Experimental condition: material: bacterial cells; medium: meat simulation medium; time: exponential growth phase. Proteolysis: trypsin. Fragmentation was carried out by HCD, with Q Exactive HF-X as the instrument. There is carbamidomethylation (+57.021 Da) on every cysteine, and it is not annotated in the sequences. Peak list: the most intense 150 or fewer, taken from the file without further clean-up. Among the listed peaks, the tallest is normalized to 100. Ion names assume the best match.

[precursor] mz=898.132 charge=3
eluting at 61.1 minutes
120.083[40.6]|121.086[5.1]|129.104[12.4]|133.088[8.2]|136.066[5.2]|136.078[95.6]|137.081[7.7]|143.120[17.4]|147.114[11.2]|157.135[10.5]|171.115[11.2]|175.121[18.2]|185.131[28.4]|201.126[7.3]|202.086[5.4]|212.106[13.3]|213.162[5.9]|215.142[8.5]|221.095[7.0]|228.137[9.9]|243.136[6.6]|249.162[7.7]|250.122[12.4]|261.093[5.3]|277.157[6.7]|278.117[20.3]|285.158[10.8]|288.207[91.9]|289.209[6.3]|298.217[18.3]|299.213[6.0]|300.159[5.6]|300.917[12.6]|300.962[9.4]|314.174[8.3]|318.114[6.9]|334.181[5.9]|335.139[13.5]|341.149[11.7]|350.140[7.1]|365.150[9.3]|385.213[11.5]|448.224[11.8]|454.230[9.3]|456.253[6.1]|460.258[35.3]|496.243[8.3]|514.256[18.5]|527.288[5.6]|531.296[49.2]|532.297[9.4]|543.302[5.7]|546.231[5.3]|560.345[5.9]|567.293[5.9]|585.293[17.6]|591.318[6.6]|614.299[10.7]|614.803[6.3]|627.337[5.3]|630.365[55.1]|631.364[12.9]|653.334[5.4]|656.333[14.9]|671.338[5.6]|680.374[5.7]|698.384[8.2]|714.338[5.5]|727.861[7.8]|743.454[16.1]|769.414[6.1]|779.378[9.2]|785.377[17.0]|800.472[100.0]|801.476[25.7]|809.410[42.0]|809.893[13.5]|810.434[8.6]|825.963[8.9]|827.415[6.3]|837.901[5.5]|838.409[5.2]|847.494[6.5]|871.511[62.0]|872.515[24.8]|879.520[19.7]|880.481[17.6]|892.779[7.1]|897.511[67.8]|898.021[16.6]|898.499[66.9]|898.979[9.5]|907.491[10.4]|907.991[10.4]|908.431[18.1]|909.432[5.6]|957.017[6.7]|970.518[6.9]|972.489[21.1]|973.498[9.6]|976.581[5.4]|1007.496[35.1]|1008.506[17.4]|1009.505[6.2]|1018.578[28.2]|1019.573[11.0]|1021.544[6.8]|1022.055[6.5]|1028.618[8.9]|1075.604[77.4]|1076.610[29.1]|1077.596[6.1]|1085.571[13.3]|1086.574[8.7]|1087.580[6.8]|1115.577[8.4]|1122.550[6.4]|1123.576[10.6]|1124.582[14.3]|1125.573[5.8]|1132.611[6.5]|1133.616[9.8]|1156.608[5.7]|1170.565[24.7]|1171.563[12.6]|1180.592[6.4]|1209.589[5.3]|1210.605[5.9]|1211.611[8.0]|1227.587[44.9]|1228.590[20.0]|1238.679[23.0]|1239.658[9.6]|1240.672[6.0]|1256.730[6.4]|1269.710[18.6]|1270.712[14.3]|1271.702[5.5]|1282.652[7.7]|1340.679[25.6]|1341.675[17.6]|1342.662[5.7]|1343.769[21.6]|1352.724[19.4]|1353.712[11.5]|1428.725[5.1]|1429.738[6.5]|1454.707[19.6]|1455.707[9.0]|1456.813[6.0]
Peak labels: imm. F = 120.083, imm. F iso1 = 121.086, imm. Y = 136.078, imm. Y iso1 = 137.081, int. GI-CO = 143.120, int. GI = 171.115, y1 = 175.121, int. LV = 213.162, int. YG = 221.095, int. IN = 228.137, int. IY-CO = 249.162, int. NY-CO = 250.122, int. ME = 261.093, int. IY = 277.157, int. NY = 278.117, int. GIN = 285.158, y2 = 288.207, y2 iso1 = 289.209, b3 = 299.213, int. EGM = 318.114, int. GIY = 334.181, int. NYG = 335.139, int. YEG = 350.140, int. YGIN = 448.224, y4 = 460.258, y5 = 531.296, y5 iso1 = 532.297, b5 = 591.318, b11^2 = 614.299, b11^2 iso1 = 614.803, y6 = 630.365, y6 iso1 = 631.364, b13^2 = 727.861, y7 = 743.454, b7 = 779.378, y8 = 800.472, y8 iso1 = 801.476, b15^2 = 837.901, b15^2 iso1 = 838.409, y9 = 871.511, y9 iso1 = 872.515, b8 = 908.431, b8 iso1 = 909.432, b9 = 1007.496, b9 iso1 = 1008.506, b9 iso2 = 1009.505, y10 = 1018.578, y10 iso1 = 1019.573, y11 = 1075.604, y11 iso1 = 1076.610, b10 = 1170.565, b10 iso1 = 1171.563, b11-H2O = 1209.589, b11 = 1227.587, b11 iso1 = 1228.590, y12 = 1238.679, y24^2 = 1282.652, b12 = 1340.679, b12 iso1 = 1341.675, y13 = 1352.724, b13 = 1454.707, b13 iso1 = 1455.707
Top hit: KGIYEGMEVYGINYGFAGLVAGDIR
Posterior probability: 99%
Modified residues: none; Molecular formula: C123H186N30O36S; Backbone bonds with an ion: 20 of 24; Precursor neutral mass: 2691.374 Da
Likely interfering peptide: NPEISEVNQLITALQK (2+, m/z 899.00): y1 = 147.114, b2 = 212.106, b3 = 341.149, y5 = 560.345, y9 = 1028.618, y11 = 1256.730, y12 = 1343.769